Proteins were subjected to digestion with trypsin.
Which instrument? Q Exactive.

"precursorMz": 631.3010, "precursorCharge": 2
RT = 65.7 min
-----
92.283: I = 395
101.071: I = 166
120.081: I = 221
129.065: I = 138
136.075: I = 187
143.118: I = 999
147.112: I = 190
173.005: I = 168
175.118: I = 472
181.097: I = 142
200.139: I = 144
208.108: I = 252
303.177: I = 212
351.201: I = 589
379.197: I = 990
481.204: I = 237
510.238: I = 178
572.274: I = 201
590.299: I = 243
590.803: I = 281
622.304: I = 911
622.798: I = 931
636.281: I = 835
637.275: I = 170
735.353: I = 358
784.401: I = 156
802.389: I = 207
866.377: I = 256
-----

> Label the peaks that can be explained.
m/z 175.118: y1 +R
m/z 303.177: y2 +Q
m/z 636.281: y5 +GM[Oxidation]E
m/z 735.353: y6 +V
m/z 866.377: y7 +M
m/z 572.274: y5-CH4SO
m/z 802.389: y7-CH4SO
m/z 208.108: b2-H2O
m/z 379.197: b4-NH3
m/z 510.238: b5-NH3
m/z 101.071: a1
m/z 622.304: p-H2O^2
m/z 622.798: p-NH3^2

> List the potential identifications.
QPGIMVGM[Oxidation]EQR
Confidence: fairly high, 90%

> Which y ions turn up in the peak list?
y1, y2, y5, y6 and y7.

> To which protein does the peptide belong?
Actin/actin like protein (ACT1, B7G878, Phaeodactylum tricornutum), residues 42 to 52; the same sequence is also encoded elsewhere (other genes: 5).

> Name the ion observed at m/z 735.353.
For m/z 735.353, the assignment is y6: the last 6 residues (VGMEQR), charge 1+.